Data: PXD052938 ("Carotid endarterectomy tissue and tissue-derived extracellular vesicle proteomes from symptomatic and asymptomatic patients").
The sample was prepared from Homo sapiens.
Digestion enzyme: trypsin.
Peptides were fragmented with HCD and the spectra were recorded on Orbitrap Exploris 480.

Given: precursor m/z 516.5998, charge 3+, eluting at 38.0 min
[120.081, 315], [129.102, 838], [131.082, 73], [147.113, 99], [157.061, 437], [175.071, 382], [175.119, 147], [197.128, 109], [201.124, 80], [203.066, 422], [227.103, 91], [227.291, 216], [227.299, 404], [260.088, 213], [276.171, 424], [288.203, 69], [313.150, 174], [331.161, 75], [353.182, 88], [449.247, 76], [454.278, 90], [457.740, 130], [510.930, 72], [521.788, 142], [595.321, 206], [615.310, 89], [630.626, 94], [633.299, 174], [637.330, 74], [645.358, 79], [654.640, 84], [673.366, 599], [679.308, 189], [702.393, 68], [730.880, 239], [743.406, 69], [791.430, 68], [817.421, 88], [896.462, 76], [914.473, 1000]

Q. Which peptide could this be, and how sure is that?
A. SDGVFKPDTFHGLK
Posterior probability: 0.99

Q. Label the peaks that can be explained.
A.
147.113  y1
454.278  y4
702.393  y6
817.421  y7
914.473  y8
457.740  y8^2
521.788  y9^2
595.321  y10^2
673.366  y12^2
449.247  y12^3
730.880  y13^2
203.066  b2
260.088  b3
129.102  y1-H2O
896.462  y8-H2O
175.071  a2
276.171  int. FK
120.081  imm F